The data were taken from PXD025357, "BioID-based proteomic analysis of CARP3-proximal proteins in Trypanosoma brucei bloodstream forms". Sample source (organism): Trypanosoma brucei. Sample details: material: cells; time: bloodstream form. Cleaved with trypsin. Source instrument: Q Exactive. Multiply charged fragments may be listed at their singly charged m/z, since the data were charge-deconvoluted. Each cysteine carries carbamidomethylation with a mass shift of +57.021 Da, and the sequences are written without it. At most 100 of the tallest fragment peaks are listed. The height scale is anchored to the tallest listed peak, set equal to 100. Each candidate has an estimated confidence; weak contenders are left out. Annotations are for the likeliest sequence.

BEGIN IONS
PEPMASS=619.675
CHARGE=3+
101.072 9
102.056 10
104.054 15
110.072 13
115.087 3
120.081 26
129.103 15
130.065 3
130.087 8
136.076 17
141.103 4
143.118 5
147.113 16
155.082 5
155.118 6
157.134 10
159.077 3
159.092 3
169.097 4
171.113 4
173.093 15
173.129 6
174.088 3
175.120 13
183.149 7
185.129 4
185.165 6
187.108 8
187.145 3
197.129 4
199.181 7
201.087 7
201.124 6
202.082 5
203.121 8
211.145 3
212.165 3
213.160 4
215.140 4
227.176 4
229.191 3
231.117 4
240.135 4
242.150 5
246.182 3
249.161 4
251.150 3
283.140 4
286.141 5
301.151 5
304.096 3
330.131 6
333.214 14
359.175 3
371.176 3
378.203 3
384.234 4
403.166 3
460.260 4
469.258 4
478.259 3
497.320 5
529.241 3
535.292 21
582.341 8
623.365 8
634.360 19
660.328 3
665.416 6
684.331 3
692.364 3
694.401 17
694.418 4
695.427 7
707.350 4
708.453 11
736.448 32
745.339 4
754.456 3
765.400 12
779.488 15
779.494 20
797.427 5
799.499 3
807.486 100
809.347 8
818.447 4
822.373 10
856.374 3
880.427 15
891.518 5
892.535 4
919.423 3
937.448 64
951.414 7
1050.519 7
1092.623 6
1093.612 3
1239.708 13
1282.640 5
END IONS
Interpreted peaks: 147.113 is y1 | 246.182 is y2 | 333.214 is y3 | 535.292 is y5 | 634.360 is y6 | 765.400 is y7 | 880.427 is y8 | 937.448 is y9 | 384.234 is b3 | 497.320 is b4 | 249.161 is b4^2 | 665.416 is b6 | 736.448 is b7 | 807.486 is b8 | 1092.623 is b11 | 129.103 is y1-18 | 130.087 is y1-17 | 708.453 is a7 | 779.488 is a8 | 141.103 is int. PA-28 | 143.118 is int. LG-28 | 157.134 is int. AL-28 | 159.077 is int. AS | 169.097 is int. PA | 171.113 is int. LG | 183.149 is int. LP-28 | 185.129 is int. AL | 187.108 is int. SV | 203.121 is int. MV-28 | 211.145 is int. LP | 231.117 is int. MV | 240.135 is int. PAA | 242.150 is int. ALG | 286.141 is int. LGD | 304.096 is int. GDM | 403.166 is int. GDMV | 104.054 is immonium M
ID: LNRLPAAALGDMVMASVK (99%)
Theoretical neutral mass: 1856.0012 Da | Matched intensity: 55% | Bond coverage: 13 of 17 | Source protein: 60S ribosomal protein L23, putative (Tb09.211.2630, Q38DP2) | Residues: 48-65 | Neutral mass: 1856.003 Da